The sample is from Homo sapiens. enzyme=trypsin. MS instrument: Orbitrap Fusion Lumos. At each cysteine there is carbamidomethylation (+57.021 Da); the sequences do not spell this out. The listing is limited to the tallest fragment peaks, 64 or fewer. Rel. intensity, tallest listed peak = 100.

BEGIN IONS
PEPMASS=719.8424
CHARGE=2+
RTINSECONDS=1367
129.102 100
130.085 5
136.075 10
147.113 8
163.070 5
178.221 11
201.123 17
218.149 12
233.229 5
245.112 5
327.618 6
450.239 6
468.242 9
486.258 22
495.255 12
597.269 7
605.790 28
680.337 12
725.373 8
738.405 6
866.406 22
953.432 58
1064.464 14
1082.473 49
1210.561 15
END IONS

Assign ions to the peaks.
- 147.11: y1
- 218.15: y2
- 495.26: y5
- 680.34: y7
- 866.41: y9
- 953.43: y10
- 1082.47: y11
- 1210.56: y12
- 605.79: y12(2+)
- 486.26: b4
- 129.10: y1-H2O
- 130.09: y1-NH3
- 1064.46: y11-H2O
- 597.27: y12-NH3(2+)
- 468.24: b4-H2O
- 201.12: a2
- 136.08: imm Y

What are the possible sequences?
* DLKESGEGQGGYAK (0.99)

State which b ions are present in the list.
b4.